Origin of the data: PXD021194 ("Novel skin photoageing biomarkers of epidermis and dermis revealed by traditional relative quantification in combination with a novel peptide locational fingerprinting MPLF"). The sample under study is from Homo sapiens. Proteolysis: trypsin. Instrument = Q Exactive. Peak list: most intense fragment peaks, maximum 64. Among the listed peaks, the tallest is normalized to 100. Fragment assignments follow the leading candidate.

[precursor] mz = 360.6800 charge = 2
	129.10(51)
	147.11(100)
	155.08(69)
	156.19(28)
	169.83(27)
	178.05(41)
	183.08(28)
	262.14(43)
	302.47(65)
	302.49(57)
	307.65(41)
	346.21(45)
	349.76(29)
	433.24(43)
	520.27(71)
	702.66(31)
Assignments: [(147.11, "y1+ +K"), (346.21, "y4+ +GAA"), (433.24, "y5+ +S"), (520.27, "y6+ +S"), (129.10, "y1-H2O+"), (183.08, "b2-H2O+")]
Proposed peptide: EASSGAAK
ID confidence: 0.99
Mods: none | Calculated mass: 719.3450 Da | Bond coverage: 4 of 7 | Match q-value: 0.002 | From protein: Collagen alpha-1(VI) chain (COL6A1, P12109) | Residues: 929-936 | Precursor neutral mass: 719.345 Da | Order not shown by the fragments: E1-A2, G5-A7